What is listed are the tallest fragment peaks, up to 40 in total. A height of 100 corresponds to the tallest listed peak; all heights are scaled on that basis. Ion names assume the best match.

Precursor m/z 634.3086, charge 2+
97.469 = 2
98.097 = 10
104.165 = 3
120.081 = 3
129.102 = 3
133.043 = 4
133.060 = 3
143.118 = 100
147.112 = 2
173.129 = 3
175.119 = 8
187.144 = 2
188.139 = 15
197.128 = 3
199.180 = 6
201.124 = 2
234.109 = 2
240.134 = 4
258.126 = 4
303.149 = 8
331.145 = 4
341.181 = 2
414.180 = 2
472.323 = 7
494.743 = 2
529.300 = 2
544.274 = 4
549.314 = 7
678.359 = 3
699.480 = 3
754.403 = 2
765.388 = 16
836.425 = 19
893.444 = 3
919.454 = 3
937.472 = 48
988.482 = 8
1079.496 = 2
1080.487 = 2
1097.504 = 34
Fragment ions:
y1+ +R	175.119
y4+ +NFL	549.314
y5+ +E	678.359
y6+ +S	765.388
y7+ +A	836.425
y8+ +T	937.472
y9+ +C[+57.0215]	1097.504
b2+ +[+57.0215]-IC[+57.0215]	331.145
y8-H2O+	919.454
y9-H2O+	1079.496
y9-NH3+	1080.487
b3-H2O+	414.180
a1+	143.118
a2+	303.149
F immonium	120.081
C(cam) immonium	133.043
Best hit: [+57.0215]-IC[+57.0215]TASENFLR (0.70)

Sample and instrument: The sample originates from Mus musculus. The sample: genotype: wild type. The protease here was trypsin. Instrument used: Q Exactive Plus. Fragmentation used: HCD.